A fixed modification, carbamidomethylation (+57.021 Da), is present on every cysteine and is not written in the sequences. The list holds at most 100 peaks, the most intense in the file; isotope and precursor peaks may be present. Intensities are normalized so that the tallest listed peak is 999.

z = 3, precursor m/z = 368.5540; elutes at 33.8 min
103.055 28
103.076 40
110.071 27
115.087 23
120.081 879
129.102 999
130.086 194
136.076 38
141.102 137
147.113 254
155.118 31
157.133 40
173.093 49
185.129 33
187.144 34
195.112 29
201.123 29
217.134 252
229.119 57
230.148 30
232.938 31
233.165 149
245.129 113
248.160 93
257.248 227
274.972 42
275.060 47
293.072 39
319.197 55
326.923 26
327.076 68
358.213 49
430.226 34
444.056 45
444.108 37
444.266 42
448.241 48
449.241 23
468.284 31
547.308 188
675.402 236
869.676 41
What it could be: {"APFLKVEATK": "75%", "APFIKVEATK": "25%"}
The sequence fits with Ile and with Leu.
Observed mass: 1102.640 Da
Matched peaks under the best match: y1+ at 147.113, y2+ at 248.160, y3+ at 319.197, y4+ at 448.241, y5+ at 547.308, y6+ at 675.402, y8++ at 468.284, y1-H2O+ at 129.102, y1-NH3+ at 130.086, y2-H2O+ at 230.148, y4-H2O+ at 430.226, a2+ at 141.102, internal AT at 173.093, internal VE-CO at 201.123, internal PF-CO at 217.134, internal VE at 229.119, internal PF at 245.129, internal PFL at 358.213, imm(F) at 120.081, y4+ M+1 at 449.241

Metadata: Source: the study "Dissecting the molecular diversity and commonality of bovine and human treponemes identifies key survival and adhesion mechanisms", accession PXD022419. Proteolysis: trypsin. What were the spectra measured on? Q Exactive.